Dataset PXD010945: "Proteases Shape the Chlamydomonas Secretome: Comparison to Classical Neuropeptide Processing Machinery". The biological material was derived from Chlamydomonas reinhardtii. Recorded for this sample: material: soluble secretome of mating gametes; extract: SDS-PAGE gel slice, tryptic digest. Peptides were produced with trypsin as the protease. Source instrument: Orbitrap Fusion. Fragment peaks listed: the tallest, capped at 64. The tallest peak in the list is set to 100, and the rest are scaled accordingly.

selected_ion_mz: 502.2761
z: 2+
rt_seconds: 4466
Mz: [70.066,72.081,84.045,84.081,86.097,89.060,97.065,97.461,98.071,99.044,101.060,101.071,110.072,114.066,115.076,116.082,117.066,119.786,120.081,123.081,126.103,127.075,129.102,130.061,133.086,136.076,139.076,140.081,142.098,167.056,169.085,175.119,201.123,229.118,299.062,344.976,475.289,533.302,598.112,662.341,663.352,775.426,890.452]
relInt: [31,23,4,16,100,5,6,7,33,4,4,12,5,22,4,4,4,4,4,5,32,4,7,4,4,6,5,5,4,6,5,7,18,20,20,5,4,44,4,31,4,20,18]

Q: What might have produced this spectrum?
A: LDLEGSLTR 99%

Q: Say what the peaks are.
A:
* 175.119 = y1 +R
* 533.302 = y5
* 662.341 = y6 +E
* 775.426 = y7 +L
* 890.452 = y8 +D
* 229.118 = b2 +LD
* 201.123 = a2
* 84.045 = E-18 immonium
* 86.097 = L/I immonium

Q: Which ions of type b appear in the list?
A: b2.

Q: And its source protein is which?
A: tRNA threonylcarbamoyladenosine biosynthesis protein TsaE (CHLRE_12g547000v5, A0A2K3D6G8), residues 140 to 148.